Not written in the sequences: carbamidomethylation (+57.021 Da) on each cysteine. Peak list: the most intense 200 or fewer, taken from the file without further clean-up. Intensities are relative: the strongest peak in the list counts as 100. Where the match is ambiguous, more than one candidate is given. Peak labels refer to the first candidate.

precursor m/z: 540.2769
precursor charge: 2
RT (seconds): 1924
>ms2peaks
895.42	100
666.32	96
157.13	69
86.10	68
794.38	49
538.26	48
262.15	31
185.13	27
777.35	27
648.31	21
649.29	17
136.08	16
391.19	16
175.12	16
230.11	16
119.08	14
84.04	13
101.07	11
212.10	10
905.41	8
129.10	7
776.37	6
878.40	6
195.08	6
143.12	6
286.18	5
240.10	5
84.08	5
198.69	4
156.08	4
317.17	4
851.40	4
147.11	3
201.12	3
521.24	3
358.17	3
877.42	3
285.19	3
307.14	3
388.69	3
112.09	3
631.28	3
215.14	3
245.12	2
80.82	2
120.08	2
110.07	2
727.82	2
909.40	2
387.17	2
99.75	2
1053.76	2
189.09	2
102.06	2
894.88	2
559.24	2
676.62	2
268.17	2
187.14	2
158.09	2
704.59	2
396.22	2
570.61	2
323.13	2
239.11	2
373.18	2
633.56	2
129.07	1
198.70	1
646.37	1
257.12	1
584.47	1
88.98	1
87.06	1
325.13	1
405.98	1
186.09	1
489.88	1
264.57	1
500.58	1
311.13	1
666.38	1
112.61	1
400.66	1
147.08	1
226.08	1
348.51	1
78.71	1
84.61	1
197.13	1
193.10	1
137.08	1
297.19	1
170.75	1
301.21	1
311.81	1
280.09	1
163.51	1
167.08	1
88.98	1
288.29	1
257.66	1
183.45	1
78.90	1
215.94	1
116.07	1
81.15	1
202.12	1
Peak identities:
| m/z | ion |
|---|---|
| 175.12 | y1 |
| 262.15 | y2 |
| 391.19 | y3 |
| 538.26 | y4 |
| 666.32 | y5 |
| 794.38 | y6 |
| 895.42 | y7 |
| 185.13 | b2 |
| 286.18 | b3 |
| 158.09 | y1-NH3 |
| 245.12 | y2-NH3 |
| 373.18 | y3-H2O |
| 521.24 | y4-NH3 |
| 648.31 | y5-H2O |
| 649.29 | y5-NH3 |
| 776.37 | y6-H2O |
| 777.35 | y6-NH3 |
| 388.69 | y6-H2O 2+ |
| 877.42 | y7-H2O |
| 878.40 | y7-NH3 |
| 268.17 | b3-H2O |
| 396.22 | b4-H2O |
| 157.13 | a2 |
| 187.14 | internal LT-CO |
| 197.13 | internal LT-H2O |
| 202.12 | internal TQ-CO |
| 212.10 | internal TQ-H2O |
| 215.14 | internal LT |
| 230.11 | internal TQ |
| 257.12 | internal QQ |
| 358.17 | internal TQQ |
| 84.04 | imm(E-H2O) |
| 86.10 | imm(L/I) |
| 101.07 | imm(Q) |
| 102.06 | imm(E) |
| 112.09 | imm(R-NH3) |
| 120.08 | imm(F) |
Leading candidate: ALTQQFESR
Posterior probability: 99%
Alternative assignments: none in contention
Elemental formula: C46H74N14O16 | Share of listed intensity explained: 80% | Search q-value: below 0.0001 | Source protein: Putative cop-coated vesicle membrane protein P24 (Emp24/gp25l family) (G4VMT8) | Protein's organism: Schistosoma mansoni | Observed mass: 1078.539 Da | Residues the ladder does not order: A1-L2

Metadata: Species: Schistosoma mansoni. The sample: material: esophageal fragment of adult worm; time: adult, 45 days after mouse infection. The proteins were cleaved with trypsin. Spectra from Q Exactive HF.